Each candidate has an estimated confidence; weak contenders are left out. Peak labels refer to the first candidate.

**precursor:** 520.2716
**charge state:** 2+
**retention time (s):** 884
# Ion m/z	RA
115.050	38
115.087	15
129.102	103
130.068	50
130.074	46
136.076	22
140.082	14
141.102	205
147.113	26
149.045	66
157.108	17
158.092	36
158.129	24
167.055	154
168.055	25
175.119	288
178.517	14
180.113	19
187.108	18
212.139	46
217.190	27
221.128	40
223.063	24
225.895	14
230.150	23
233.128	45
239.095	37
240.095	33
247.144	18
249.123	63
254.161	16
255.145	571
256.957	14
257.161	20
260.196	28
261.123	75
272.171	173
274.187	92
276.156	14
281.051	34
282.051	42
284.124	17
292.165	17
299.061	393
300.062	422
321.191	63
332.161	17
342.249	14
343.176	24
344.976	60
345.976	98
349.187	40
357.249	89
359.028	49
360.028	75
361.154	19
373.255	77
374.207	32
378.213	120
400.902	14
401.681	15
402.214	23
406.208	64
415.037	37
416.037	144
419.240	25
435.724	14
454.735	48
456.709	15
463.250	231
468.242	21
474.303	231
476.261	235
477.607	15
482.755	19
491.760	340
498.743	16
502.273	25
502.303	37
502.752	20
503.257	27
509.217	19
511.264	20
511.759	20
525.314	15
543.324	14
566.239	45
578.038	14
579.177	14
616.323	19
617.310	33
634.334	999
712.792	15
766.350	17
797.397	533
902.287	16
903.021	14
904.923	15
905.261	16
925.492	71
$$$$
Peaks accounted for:
y1 +R: 175.12
y2 +V: 274.19
y3 +V: 373.26
y4 +T: 474.30
y5 +C[+57.0215]: 634.33
y6 +Y: 797.40
b2 +K[+114.0429]Y: 406.21
b3 +C[+57.0215]: 566.24
b5 +TV: 766.35
y1-H2O: 157.11
y1-NH3: 158.09
y2-NH3: 257.16
y5-H2O: 616.32
y5-NH3: 617.31
a2: 378.21
precursor-H2O++: 511.26
precursor-NH3++: 511.76
internal C[+57.0215]TV: 361.15
Imm-Y: 136.08
Best hit: K[+114.0429]YC[+57.0215]TVVR
Match probability: 99%
PTMs: a diglycine remnant of ubiquitin on K1 and carbamidomethylation on C3
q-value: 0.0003
Organism: Phaffia rhodozyma

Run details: This one is from Phaffia rhodozyma. Conditions of this sample: strain: CBS 6938; material: cells; time: 12 h culture; extract: K-ε-GG ubiquitin remnant peptide enrichment. Digestion: trypsin. The measurements used Q Exactive HF-X as the mass spectrometer and HCD for fragmentation.